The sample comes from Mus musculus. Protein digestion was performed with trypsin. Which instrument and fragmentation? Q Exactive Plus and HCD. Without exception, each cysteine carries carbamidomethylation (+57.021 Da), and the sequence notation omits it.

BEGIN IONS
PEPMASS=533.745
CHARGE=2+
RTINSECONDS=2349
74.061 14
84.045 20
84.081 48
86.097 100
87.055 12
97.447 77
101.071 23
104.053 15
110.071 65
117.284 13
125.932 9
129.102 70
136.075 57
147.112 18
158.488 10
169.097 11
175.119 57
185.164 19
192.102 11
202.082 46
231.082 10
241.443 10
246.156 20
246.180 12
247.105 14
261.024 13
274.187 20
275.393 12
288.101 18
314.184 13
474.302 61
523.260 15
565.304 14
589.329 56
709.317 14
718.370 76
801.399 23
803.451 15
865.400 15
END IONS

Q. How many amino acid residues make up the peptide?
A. 9 amino acid residues.

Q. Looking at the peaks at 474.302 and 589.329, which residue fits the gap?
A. That is a gap of 115.027, so it matches aspartate (D) (residue mass 115.027).

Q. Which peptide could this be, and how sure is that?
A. SNM[Oxidation]EDSIVR, 99%

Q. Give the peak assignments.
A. {"84.05": "immonium E-H2O", "86.10": "immonium L/I", "87.06": "immonium N", "104.05": "immonium M", "175.12": "y1", "202.08": "b2", "274.19": "y2", "474.30": "y4", "589.33": "y5", "718.37": "y6", "865.40": "y7"}

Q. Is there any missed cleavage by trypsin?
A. No.

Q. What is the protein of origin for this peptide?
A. Cullin-5 (Cul5, Q9D5V5), residues 128 to 136.

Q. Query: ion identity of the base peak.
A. m/z 86.097, ion immonium L/I, the immonium ion of leucine or isoleucine.